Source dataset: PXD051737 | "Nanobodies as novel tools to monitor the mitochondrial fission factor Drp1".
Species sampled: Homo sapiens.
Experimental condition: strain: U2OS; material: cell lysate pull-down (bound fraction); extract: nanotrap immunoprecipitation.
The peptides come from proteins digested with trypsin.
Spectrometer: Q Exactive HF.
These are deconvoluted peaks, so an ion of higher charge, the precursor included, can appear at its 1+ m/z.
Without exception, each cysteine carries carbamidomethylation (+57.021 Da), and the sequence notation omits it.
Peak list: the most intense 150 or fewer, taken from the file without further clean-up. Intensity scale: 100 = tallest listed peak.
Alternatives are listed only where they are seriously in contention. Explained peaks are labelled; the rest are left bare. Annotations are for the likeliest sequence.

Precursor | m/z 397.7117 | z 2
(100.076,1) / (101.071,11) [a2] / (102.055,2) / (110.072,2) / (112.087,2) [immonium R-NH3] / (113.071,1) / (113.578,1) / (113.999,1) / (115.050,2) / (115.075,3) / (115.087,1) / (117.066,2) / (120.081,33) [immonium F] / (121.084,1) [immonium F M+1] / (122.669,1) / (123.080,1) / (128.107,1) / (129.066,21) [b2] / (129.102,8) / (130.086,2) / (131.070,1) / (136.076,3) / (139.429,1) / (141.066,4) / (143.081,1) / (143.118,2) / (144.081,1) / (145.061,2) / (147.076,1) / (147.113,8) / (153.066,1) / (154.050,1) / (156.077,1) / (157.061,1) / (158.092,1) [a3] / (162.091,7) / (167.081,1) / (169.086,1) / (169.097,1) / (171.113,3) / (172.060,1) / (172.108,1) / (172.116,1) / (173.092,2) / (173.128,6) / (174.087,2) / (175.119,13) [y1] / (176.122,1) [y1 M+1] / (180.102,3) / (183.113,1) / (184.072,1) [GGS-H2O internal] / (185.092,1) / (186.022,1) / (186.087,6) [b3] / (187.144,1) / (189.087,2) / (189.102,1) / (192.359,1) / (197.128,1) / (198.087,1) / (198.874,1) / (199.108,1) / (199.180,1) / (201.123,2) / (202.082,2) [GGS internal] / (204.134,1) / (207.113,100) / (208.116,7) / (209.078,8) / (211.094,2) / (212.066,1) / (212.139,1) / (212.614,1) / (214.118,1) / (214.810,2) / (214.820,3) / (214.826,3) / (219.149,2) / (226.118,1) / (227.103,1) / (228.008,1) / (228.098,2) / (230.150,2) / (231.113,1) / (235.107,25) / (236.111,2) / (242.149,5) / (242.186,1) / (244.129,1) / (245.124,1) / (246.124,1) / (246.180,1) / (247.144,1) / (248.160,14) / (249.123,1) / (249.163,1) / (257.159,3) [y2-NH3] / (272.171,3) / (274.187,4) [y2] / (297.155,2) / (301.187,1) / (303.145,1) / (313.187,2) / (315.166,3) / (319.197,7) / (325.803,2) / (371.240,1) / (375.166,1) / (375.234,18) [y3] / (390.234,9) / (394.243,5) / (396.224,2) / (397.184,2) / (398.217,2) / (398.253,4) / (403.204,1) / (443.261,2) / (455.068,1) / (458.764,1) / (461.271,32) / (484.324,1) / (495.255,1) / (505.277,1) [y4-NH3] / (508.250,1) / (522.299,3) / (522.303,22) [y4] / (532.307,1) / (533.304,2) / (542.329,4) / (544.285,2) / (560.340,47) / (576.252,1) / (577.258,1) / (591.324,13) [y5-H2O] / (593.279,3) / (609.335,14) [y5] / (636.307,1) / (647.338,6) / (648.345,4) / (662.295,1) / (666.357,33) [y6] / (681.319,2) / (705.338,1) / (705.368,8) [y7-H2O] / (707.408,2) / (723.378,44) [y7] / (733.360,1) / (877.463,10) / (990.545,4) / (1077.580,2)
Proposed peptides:
1. AGGSFTVR (prob. 0.99)
Calculated monoisotopic mass: 793.4083 Da | Precursor error: +0.7 ppm | Share of listed intensity explained: 35% | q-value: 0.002 | Order not shown by the fragments: none